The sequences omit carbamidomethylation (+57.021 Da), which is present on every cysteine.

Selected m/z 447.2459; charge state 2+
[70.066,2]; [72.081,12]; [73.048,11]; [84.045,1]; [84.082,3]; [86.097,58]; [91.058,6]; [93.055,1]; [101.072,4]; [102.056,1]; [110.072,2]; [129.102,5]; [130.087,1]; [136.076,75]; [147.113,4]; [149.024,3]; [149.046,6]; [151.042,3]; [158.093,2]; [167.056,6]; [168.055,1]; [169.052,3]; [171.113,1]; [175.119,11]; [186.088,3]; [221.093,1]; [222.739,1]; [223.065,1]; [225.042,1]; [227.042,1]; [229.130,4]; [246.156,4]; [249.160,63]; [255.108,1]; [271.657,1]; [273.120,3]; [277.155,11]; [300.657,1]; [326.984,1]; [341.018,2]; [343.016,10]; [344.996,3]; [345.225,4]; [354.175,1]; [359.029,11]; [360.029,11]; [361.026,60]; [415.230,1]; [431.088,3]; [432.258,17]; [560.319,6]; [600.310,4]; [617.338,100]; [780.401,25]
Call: LYGQSVAR (secure, 99%)
Chemical formula: C39H64N12O12
Calculated mass: 892.4767 Da
Precursor mass error: +0.7 ppm
Backbone bonds with an ion: 7 of 7
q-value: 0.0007
From protein: Rab GDP dissociation inhibitor (SMACR_01701, A0A8S9A132)
Location: 223-230
Species: Sordaria macrospora
Observed mass: 892.477 Da
Peaks accounted for: 617.338 = y6+; 136.076 = imm Y; 249.160 = a2+; 86.097 = imm L/I; 780.401 = y7+; 432.258 = y4+; 72.081 = imm V; 277.155 = b2+; 175.119 = y1+; 560.319 = y5+; 101.072 = imm Q; 246.156 = y2+; 600.310 = y6-NH3+; 229.130 = y2-NH3+; 345.225 = y3+; 273.120 = GQS internal; 186.088 = GQ internal; 158.093 = y1-NH3+; 84.045 = imm Q-NH3; 171.113 = VA internal; 255.108 = GQS-H2O internal; 221.093 = YG internal; 415.230 = y4-NH3+; 271.657 = y5-H2O++; 300.657 = y6-NH3++

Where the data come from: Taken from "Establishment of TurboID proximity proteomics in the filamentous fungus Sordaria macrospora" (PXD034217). Species of origin: Sordaria macrospora. Conditions of this sample: material: mycelium; medium: Sordaria Westergaard's medium with 50 nM biotin and 40 mg/L arginine; time: 4 days growth; treatment: biotin boost 10 µM, 30 min; extract: biotin affinity purification (Strep-Tactin). Digestion of the proteins employed trypsin. MS used: Q Exactive HF. Multiply charged fragments may be listed at their singly charged m/z, since the data were charge-deconvoluted.